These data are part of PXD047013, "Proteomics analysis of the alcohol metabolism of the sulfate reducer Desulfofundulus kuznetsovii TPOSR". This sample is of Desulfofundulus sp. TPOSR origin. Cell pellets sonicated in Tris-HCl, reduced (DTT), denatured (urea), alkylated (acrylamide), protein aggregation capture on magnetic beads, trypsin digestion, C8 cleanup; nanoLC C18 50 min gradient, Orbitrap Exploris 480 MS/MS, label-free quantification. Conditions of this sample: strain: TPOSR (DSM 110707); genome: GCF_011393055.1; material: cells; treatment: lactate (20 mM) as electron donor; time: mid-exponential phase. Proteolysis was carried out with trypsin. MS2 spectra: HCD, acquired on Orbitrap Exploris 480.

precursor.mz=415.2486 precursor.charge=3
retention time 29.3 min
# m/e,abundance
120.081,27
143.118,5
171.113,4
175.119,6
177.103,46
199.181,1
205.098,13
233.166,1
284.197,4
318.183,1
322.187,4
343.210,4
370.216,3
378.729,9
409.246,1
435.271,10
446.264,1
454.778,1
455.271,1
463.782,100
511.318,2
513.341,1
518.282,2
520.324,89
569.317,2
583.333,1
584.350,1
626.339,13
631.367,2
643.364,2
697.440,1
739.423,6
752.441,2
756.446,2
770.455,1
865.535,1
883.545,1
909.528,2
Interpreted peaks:
175.119  y1
343.210  y3
643.364  y6
322.187  y6(2+)
756.446  y7
378.729  y7(2+)
435.271  y8(2+)
463.782  y9(2+)
520.324  y10(2+)
205.098  b2
318.183  b3
569.317  y5-NH3
626.339  y6-NH3
739.423  y7-NH3
370.216  y7-NH3(2+)
909.528  y9-NH3
454.778  y9-H2O(2+)
455.271  y9-NH3(2+)
511.318  y10-H2O(2+)
177.103  a2
409.246  prec-H2O(3+)
143.118  internal LG-CO
171.113  internal LG
284.197  internal LGL
120.081  immonium F
Suggested sequence: GFLGLLGSRPAR (0.99)
Monoisotopic mass: 1242.7197 Da | Precursor mass error: +3.4 ppm | Intensity explained: 95% | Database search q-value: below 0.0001 | Measured neutral mass: 1242.724 Da